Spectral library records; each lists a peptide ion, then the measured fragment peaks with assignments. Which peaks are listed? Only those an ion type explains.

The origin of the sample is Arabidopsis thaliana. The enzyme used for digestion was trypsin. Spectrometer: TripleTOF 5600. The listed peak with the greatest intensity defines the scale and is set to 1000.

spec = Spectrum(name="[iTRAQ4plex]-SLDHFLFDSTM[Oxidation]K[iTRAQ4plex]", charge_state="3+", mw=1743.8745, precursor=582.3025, productMz=np.array([232.1397, 291.2101, 345.2222, 374.2495, 460.2495, 560.2941, 562.3331, 569.3113, 597.3185, 626.3301, 677.3519, 716.3810, 741.3543, 744.3745, 824.4194, 857.4692, 888.4365, 1001.4929]), intensity=np.array([118, 737, 104, 195, 1000, 183, 269, 285, 354, 178, 222, 136, 401, 221, 208, 161, 273, 92]), ann=["b1", "y1", "b2", "y2-CH4SO", "b3", "b8++", "y4-CH4SO", "a4", "b4", "y4", "y5-CH4SO", "a5", "y5", "b5", "y6-CH4SO", "b6", "y6", "y7"])
Confidence: confident, 99%